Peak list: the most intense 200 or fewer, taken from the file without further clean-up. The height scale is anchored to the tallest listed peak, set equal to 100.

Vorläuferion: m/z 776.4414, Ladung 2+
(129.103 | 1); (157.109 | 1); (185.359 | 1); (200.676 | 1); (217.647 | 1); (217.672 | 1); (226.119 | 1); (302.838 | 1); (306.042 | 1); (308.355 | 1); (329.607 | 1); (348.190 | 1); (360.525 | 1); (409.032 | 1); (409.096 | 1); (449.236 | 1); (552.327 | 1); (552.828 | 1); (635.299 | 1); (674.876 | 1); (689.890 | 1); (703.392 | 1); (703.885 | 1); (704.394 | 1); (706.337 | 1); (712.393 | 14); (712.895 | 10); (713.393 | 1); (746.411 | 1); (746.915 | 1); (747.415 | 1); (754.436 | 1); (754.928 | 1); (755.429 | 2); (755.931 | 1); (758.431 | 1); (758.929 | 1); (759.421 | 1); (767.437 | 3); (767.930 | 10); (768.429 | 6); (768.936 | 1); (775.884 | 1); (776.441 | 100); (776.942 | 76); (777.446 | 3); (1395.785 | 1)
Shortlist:
* RHRVVVVAGETGSGK 99%
Formula: C65H114N24O20
Error: +2.7 ppm
Explained intensity: 83%
Source protein: ATP-dependent RNA helicase DHX29 (Dhx29, Q6PGC1)
Protein's organism: Mus musculus
Measured neutral mass: 1550.868 Da
Residues whose order the peaks leave open: H2-V7, G9-E10, G12-S13
Labelled peaks:
* 776.441 = precursor²⁺
* 776.942 = precursor²⁺ 13C
* 767.930 = precursor-NH3²⁺
* 768.429 = precursor-NH3²⁺ 13C
* 767.437 = precursor-H2O²⁺
* 777.446 = precursor²⁺ 13C2
* 552.327 = b10²⁺
* 449.236 = y5
* 768.936 = precursor-NH3²⁺ 13C2
* 703.392 = b14²⁺
* 552.828 = b10²⁺ 13C
* 129.103 = y1-H2O
* 1395.785 = y14
* 348.190 = y4
* 674.876 = b13²⁺
* 635.299 = y7
* 706.337 = y8
* 689.890 = y14-NH3²⁺

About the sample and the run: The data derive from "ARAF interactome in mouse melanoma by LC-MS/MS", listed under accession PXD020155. Origin (species): Mus musculus. Sample conditions: strain: NRAS-mutated mouse melanoma cells; material: cultured melanoma cells; medium: HAM F-12 with 10% fetal bovine serum; extract: anti-ARAF immunoprecipitation, on-bead tryptic digest. Proteins were digested with trypsin. Instrument = Q Exactive HF-X; fragmentation = HCD.